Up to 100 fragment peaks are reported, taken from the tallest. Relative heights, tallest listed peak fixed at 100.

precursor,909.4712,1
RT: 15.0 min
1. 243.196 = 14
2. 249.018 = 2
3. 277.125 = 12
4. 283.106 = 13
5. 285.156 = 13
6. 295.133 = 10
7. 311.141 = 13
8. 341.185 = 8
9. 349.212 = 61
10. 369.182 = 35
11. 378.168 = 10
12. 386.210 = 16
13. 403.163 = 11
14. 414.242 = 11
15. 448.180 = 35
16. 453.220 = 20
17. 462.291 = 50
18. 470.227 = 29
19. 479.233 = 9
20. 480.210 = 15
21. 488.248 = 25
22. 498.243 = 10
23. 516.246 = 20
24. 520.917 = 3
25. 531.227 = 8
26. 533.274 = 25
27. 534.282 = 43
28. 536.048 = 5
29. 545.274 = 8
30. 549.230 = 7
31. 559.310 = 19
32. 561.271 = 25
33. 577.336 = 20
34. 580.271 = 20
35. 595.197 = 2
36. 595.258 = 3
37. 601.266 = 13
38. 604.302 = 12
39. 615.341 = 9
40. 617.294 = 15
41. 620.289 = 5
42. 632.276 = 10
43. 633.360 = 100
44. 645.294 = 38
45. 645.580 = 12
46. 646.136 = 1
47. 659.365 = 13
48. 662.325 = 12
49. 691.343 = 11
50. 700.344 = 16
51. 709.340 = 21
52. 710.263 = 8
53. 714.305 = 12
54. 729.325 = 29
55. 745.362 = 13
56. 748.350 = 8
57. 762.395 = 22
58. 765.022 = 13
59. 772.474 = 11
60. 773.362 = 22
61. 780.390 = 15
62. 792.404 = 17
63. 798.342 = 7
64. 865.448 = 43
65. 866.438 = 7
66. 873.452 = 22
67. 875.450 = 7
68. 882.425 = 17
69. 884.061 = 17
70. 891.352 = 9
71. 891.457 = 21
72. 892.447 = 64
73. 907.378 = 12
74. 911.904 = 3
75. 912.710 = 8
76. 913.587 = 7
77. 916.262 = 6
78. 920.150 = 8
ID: FEGNLTTK
Est. probability: 99%
PTMs: none
Molecular formula: C40H64N10O14
Theoretical neutral mass: 908.4603 Da
Precursor error: +3.9 ppm
Matched intensity: 40%
Neutral mass: 908.464 Da
Order not fixed by the main ion series: G3-N4, T7-K8
Labelled peaks: 277.125 -> b2, 285.156 -> internal-GNL, 349.212 -> y3, 386.210 -> internal-GNLT, 448.180 -> b4, 462.291 -> y4, 533.274 -> a5, 559.310 -> y5-NH3, 561.271 -> b5, 615.341 -> y6-H2O, 633.360 -> y6, 645.294 -> b6-NH3, 662.325 -> b6, 745.362 -> b7-H2O, 762.395 -> y7, 891.457 -> precursor-H2O, 892.447 -> precursor-NH3

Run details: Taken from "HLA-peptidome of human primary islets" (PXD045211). The sample analysed here came from Homo sapiens. Recorded for this sample: material: pancreatic islets; clinical group: non-diabetic donor; treatment: none (untreated); extract: HLA class I-bound peptides (W6/32 immunoprecipitation). A protease was not used on the sample before the peptides were measured. The peptides were measured on timsTOF SCP.